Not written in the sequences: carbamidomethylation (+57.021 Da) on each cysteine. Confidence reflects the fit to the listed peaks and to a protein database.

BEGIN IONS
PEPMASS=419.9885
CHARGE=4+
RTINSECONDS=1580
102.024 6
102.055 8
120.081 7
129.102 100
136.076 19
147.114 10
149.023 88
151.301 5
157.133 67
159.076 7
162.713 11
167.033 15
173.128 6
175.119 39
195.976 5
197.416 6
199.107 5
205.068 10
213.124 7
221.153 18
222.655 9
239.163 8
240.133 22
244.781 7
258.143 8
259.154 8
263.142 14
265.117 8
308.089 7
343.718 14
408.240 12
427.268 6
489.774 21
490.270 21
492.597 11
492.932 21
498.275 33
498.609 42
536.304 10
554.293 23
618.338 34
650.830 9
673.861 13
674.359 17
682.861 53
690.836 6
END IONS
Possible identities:
  AIKEKEYEIERLR, 99%
Theoretical neutral mass: 1675.9257 Da
Protein match: Desmoplakin (DSP, P15924)
Location: 1163-1175
Species: Homo sapiens
Order not fixed by the main ion series: A1-I2, I9-E10, R11-L12
Assignments: a2 at 157.13 | y10^2 at 682.86 | y11^3 13C at 498.61 | y1 at 175.12 | y9^2 at 618.34 | y11^3 at 498.28 | y8^2 at 554.29 | internal-KE-H2O at 240.13 | y7^2 at 489.77 | imm Y at 136.08 | y10-H2O^2 13C at 674.36 | y5^2 at 343.72 | y10-H2O^2 at 673.86 | y6^2 at 408.24 | y3^2 at 222.66 | internal-KE at 258.14 | imm E at 102.06 | b4-NH3^2 at 213.12

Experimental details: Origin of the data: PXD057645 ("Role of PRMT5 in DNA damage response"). Sample source (organism): Homo sapiens. The study examines PRMT5, a symmetric arginine dimethyltransferase, and its interacting nuclear and mitochondrial proteins in human cells, and evaluates arginine methylation of these partners. Digestion protease: trypsin. The instrument in this experiment was Orbitrap Exploris 240; ions were fragmented by HCD.